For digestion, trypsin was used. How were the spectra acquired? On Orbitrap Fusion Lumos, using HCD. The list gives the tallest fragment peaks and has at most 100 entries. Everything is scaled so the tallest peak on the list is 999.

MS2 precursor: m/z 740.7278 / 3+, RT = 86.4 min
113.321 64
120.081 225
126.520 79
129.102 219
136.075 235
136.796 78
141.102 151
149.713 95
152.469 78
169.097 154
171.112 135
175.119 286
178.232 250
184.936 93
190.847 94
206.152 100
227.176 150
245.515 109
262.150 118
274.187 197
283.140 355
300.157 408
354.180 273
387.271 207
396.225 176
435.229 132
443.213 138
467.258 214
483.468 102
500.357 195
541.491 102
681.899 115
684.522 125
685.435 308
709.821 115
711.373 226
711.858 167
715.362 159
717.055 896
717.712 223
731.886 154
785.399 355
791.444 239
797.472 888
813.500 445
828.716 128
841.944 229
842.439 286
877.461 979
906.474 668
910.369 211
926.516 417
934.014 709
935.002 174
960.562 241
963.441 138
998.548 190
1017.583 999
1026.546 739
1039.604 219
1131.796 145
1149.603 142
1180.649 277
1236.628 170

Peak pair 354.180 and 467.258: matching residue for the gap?
The gap is 113.078, which matches leucine or isoleucine (L/I), residue mass 113.084.

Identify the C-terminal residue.
R, that is, arginine.

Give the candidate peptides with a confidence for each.
APGQLALFSVSDKN[+0.9840]GLVEFAR
Probability correct: 98%

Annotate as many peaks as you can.
immonium F at 120.081; a2 at 141.102; b2 at 169.097; y1 at 175.119; internal-PGQ at 283.140; b4 at 354.180; y7^2 at 396.225; b5 at 467.258; y13^2 at 711.858; b14^2 at 715.362; y20^3 at 717.055; y14^2 at 785.399; y7 at 791.444; y15^2 at 841.944; y15^2 M+1 at 842.439; y16^2 at 877.461; y8 at 906.474; y17^2 at 934.014; y19^2 at 1026.546; y10 at 1149.603; y11 at 1236.628